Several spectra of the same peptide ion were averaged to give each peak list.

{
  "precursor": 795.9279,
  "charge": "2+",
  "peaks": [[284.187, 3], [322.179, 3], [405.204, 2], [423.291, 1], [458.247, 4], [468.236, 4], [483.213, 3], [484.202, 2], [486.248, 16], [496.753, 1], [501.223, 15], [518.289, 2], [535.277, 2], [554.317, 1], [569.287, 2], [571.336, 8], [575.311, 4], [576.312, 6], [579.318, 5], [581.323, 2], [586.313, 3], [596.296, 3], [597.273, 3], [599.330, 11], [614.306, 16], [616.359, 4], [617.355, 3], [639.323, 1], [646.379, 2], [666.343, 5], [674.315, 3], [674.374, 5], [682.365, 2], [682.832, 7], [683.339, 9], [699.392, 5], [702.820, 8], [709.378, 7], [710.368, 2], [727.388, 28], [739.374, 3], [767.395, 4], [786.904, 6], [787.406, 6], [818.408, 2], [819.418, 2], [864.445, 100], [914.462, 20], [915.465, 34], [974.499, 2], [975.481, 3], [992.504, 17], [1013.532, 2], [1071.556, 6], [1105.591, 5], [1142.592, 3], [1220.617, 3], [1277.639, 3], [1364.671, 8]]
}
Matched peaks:
y2	322.18
y5	579.32
y6	666.34
y7	767.40
y8	864.45
y9	992.50
y9(2+)	496.75
y10	1105.59
y11	1220.62
y12	1277.64
y12(2+)	639.32
y13	1364.67
y13(2+)	682.83
y14(2+)	739.37
b5	486.25
b6	599.33
b7	727.39
y9-18	974.50
y9-17	975.48
y13-17(2+)	674.32
b5-18	468.24
b6-18	581.32
b7-18	709.38
b7-17	710.37
a5	458.25
a6	571.34
a7	699.39
precursor-18(2+)	786.90
precursor-17(2+)	787.41
int GTVF	405.20
y13(2+) iso1	683.34
Best candidate: LISGDLQPTSGTVFR
Confidence: firm
Other contenders: n/a
Modified residues: none; Theoretical neutral mass: 1589.8413 Da; Intensity explained: 64%; Bond coverage: 11 of 14

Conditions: Taxonomy: Zea mays. Fragmentation: CID.